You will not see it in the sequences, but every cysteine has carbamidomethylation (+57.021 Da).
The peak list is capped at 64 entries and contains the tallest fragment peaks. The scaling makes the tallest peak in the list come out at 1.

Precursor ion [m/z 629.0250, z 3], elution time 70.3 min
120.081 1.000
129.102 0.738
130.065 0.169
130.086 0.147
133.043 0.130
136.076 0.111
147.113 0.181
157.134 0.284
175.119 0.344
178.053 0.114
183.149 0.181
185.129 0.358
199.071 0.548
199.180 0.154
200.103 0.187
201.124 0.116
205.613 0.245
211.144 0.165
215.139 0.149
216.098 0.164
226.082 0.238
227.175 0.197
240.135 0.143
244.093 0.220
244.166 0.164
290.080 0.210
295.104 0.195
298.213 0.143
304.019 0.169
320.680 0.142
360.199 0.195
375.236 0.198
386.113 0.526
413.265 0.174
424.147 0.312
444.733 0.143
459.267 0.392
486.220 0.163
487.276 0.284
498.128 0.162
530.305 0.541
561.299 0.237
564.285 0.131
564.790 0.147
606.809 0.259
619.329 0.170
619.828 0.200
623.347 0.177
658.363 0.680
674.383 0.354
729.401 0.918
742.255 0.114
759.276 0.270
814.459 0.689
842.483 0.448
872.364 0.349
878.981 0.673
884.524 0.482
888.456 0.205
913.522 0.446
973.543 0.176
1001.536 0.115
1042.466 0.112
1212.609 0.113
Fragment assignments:
- y1 +R, 175.12
- y3 +VT, 375.24
- y5 +AD, 561.30
- y6 +L, 674.38
- y8 +PL, 884.52
- y17²⁺, 878.98
- b9, 888.46
- b9²⁺, 444.73
- b10 +I, 1001.54
- a10, 973.54
- precursor-NH3³⁺, 623.35
Putative IDs:
1. KEGGLGPLNIPLLADVTR with a sodium ion in place of a proton (+21.982 Da); the site is not settled, low, 40%
Precursor neutral mass: 1884.053 Da

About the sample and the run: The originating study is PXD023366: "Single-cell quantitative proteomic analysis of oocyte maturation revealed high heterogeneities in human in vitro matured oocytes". Species of origin: Homo sapiens. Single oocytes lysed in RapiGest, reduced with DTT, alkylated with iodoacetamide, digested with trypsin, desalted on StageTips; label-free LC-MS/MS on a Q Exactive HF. Sample details: material: oocyte (single cell); time: metaphase II; treatment: in vivo maturation. The proteins underwent trypsin digestion. The instrument in this experiment was Q Exactive HF; ions were fragmented by HCD.